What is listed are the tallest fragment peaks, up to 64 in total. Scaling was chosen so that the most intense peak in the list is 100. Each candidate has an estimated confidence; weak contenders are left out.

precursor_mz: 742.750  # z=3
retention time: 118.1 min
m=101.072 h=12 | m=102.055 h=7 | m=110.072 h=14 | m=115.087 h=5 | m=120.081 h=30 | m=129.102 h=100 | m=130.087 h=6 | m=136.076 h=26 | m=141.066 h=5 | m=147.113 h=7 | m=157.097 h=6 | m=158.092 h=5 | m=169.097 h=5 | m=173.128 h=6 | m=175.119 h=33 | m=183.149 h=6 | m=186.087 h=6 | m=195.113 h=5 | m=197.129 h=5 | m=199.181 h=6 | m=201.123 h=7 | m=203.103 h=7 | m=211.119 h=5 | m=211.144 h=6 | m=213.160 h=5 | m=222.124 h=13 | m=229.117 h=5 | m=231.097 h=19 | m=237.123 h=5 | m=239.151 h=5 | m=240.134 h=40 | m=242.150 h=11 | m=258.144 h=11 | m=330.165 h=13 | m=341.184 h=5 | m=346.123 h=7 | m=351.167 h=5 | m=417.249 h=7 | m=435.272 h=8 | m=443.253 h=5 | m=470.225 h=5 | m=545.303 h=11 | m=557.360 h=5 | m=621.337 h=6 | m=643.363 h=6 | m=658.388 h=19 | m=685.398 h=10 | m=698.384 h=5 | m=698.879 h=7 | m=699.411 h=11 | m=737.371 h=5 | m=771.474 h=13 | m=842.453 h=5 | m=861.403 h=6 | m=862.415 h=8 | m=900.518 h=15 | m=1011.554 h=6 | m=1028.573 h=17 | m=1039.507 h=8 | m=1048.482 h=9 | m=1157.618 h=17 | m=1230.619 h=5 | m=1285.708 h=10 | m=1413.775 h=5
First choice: EKTEVLLQKEQEILQLER
Match confidence: near certain
Modifications: none
Calculated monoisotopic mass: 2225.2267 Da
Cleavages seen: 11 of 17
Protein match: Golgin subfamily A member 1 (GOLGA1, Q92805)
Residues: 516-533
Assigned peaks: b2-H2O 240.134, y1 175.119, y5 658.388, y8 1028.573, y9 1157.618, y7 900.518, y6 771.474, int(TEV) 330.165, Imm-Q 101.072, b2 258.144, y4 545.303, y10 1285.708, y3 417.249, a1 102.055, y11-NH3(2+) 698.879, y10(2+) 643.363, y8-NH3 1011.554, y11 1413.775, int(TEVL) 443.253, b3-H2O 341.184, y11-H2O(2+) 698.384, y1-NH3 158.092, b4-H2O 470.225

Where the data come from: This one is from Homo sapiens. The digest was prepared with trypsin. Ion dissociation was performed by HCD.